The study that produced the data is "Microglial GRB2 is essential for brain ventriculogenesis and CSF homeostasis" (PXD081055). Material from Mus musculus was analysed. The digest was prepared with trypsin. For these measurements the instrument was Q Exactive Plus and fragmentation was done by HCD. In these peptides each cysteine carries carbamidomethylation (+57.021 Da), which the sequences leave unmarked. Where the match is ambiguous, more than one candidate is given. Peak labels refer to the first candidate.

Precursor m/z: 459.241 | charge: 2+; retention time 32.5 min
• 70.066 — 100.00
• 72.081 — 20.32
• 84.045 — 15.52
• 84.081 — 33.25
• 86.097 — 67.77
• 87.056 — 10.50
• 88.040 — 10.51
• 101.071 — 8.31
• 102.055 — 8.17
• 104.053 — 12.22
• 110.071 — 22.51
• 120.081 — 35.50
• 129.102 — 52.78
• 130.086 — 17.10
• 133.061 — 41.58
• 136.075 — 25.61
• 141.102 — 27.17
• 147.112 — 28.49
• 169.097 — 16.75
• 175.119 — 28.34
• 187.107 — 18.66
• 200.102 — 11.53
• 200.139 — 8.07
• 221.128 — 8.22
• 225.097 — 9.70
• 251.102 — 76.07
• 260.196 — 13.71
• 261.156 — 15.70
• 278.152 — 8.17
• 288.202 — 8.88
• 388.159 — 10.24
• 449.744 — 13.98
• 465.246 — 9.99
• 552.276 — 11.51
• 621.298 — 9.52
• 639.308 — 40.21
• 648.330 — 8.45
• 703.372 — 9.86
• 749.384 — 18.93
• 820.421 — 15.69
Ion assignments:
147.112: y1
278.152: y2
648.330: y5
749.384: y6
820.421: y7
169.097: b2
129.102: y1-18
130.086: y1-17
141.102: a2
70.066: imm. P
84.045: imm. E-18
84.081: imm. K-17
86.097: imm. L/I
101.071: imm. Q
102.055: imm. E
104.053: imm. M
Call: PATEQLMK (favoured, 75%); else APTIEQMK (outside chance, 25%)
The fragments do not clearly separate these candidates.
Neutral mass: 916.467 Da